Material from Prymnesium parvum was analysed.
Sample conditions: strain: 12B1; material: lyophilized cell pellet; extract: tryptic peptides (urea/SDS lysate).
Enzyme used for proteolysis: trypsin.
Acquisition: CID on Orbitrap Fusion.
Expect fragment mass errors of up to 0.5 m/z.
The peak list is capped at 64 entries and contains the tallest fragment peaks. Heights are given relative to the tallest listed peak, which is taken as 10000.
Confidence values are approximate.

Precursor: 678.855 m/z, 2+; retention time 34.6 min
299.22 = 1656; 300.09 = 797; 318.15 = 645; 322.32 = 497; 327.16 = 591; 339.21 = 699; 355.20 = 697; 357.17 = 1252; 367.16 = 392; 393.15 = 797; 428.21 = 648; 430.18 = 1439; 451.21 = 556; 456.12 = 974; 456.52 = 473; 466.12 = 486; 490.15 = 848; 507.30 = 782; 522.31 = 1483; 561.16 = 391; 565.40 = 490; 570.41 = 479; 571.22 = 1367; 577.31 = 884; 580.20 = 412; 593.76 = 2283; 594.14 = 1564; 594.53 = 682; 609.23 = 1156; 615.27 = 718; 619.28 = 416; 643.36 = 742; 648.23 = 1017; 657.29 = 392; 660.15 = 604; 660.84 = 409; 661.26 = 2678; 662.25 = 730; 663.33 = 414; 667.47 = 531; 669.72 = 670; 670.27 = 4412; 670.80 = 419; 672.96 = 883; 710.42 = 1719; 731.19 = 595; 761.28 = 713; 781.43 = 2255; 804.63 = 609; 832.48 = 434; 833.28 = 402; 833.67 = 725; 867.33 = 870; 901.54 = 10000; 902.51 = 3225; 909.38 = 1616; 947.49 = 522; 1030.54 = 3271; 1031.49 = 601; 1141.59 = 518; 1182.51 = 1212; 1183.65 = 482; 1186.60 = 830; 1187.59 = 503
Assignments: a4 299.22 | b4 327.16 | a5 428.21 | y8++ 451.21 | b5 456.12 | y4 490.15 | y10++ 565.40 | y11++ 593.76 | y5 619.28 | y12++ 643.36 | a8 710.42 | b9 867.33 | y8 901.54 | y8 13C 902.51 | y9 1030.54 | y9 13C 1031.49 | b12 1182.51 | b12 13C 1183.65 | y11 1186.60 | y11 13C 1187.59
Top candidate: AVGVEPGKESIDR
Confidence in the match: near certain, 99%
Other contenders: n/a
Theoretical neutral mass: 1355.7045 Da
Explained intensity: 45%
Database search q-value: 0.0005
Protein match: Uncharacterized protein (AB1Y20_002822, A0AB34JBV4)
Protein positions: 173-185
Species: Prymnesium parvum